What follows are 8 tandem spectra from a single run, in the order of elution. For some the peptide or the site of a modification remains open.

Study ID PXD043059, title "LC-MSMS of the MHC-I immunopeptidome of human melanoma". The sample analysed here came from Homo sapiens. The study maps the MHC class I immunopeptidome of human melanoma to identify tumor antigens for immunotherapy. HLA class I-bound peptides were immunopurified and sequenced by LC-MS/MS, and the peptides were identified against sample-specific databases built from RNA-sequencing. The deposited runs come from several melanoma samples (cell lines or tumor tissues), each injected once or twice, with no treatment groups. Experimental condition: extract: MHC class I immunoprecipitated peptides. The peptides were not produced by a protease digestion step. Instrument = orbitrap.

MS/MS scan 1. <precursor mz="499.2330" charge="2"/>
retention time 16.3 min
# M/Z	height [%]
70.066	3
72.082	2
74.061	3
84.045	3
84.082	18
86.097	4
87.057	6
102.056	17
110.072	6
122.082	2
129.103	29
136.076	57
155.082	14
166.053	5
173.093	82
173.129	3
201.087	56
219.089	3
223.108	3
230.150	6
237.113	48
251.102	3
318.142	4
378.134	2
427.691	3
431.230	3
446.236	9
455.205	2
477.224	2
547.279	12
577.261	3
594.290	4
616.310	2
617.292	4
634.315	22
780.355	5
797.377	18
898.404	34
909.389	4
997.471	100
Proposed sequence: AEYSTKNNA
Confidence: 98%
Formula: C41H64N12O17
Peak assignments:
ion	m/z
y3	318.142
y4	446.236
y5	547.279
y6	634.315
y7	797.377
b2	201.087
y6-H2O	616.310
y6-NH3	617.292
y7-NH3	780.355
y8-NH3	909.389
y8-NH3 2+	455.205
a2	173.093
internal-YS-CO	223.108
internal-TK	230.150
internal-YS	251.102
T immonium	74.061
E-H2O immonium	84.045
K-NH3 immonium	84.082
N immonium	87.057
E immonium	102.056
Y immonium	136.076

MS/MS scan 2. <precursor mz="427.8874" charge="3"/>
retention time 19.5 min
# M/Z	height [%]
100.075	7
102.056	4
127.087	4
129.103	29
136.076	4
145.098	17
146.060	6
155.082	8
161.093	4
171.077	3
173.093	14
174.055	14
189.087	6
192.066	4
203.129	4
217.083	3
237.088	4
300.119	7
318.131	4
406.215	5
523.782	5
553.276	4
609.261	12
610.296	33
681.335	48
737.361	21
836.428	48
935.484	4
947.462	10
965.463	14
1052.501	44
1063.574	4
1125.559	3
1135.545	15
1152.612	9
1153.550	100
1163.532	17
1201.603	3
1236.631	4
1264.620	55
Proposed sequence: no confident match

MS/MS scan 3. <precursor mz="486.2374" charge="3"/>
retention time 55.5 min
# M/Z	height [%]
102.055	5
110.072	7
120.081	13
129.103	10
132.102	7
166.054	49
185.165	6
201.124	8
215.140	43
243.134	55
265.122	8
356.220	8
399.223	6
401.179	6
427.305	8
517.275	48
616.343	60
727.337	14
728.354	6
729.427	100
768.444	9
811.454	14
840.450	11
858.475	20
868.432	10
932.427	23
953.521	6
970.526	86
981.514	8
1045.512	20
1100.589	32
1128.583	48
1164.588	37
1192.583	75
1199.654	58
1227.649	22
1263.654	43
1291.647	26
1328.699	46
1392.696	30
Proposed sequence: none found

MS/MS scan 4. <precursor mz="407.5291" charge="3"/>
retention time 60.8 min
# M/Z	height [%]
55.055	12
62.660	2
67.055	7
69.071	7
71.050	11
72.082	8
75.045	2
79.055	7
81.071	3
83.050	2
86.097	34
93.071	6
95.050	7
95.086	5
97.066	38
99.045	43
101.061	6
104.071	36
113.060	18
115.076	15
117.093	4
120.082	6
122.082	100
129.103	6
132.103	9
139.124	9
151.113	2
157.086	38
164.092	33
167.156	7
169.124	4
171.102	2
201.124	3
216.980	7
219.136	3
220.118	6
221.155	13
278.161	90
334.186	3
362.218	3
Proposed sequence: no reliable match

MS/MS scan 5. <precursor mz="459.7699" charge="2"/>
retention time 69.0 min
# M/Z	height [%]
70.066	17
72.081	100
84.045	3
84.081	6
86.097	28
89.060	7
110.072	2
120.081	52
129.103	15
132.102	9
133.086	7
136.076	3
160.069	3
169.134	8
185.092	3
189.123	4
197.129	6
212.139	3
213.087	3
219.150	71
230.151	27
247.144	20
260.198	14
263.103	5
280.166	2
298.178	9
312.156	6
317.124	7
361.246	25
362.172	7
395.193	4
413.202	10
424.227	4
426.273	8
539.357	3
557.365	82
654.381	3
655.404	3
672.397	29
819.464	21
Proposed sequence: VFDPVTKL
Confidence: 95%
Formula: C44H71N9O12
Peak assignments:
ion	m/z
y1	132.102
y2	260.198
y3	361.246
y5	557.365
y6	672.397
y7	819.464
b2	247.144
b3	362.172
y5-H2O	539.357
y6-H2O	654.381
a2	219.150
internal-PV-CO	169.134
internal-DP-CO	185.092
internal-PV	197.129
internal-TK-H2O	212.139
internal-DP	213.087
internal-TK	230.151
internal-FD	263.103
internal-PVT-H2O	280.166
internal-PVT	298.178
internal-DPV	312.156
internal-DPVT	413.202
internal-PVTK	426.273
P immonium	70.066
V immonium	72.081
K-NH3 immonium	84.081
L/I immonium	86.097
F immonium	120.081

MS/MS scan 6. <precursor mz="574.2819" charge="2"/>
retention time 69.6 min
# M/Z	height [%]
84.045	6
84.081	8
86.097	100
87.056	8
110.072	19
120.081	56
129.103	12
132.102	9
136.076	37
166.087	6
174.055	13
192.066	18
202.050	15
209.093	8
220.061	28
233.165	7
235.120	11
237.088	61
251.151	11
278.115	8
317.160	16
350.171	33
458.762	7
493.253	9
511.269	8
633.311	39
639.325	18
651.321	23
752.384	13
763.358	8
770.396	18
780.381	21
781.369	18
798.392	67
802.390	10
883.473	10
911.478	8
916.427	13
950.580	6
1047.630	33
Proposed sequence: no reliable match

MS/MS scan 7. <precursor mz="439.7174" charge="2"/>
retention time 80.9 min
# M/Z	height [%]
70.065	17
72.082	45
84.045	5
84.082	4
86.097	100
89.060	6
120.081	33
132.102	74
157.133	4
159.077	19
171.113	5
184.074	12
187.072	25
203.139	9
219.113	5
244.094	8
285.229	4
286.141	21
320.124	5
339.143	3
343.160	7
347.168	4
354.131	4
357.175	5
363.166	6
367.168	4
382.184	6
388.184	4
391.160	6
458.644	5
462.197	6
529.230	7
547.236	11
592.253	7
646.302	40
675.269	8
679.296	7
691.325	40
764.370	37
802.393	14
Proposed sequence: DAVAGDFAL
Confidence: 65%
Runners-up: DAGFLGDAL 25%
Peak assignments (best match):
ion	m/z
y1	132.102
y2	203.139
b2	187.072
b3	286.141
b4	357.175
b6	529.230
a2	159.077
internal-AV	171.113
internal-FA	219.113
internal-AGD	244.094
internal-GDF	320.124
internal-VAGD	343.160
internal-AGDF	391.160
V immonium	72.082
L/I immonium	86.097
F immonium	120.081

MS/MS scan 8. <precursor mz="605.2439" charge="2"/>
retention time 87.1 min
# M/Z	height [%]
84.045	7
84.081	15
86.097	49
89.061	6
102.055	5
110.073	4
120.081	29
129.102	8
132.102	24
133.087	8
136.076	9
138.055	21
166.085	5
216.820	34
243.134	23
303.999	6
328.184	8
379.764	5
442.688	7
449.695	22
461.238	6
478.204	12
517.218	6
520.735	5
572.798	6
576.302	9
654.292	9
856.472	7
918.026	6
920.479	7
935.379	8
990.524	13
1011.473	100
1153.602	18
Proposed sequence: no confident match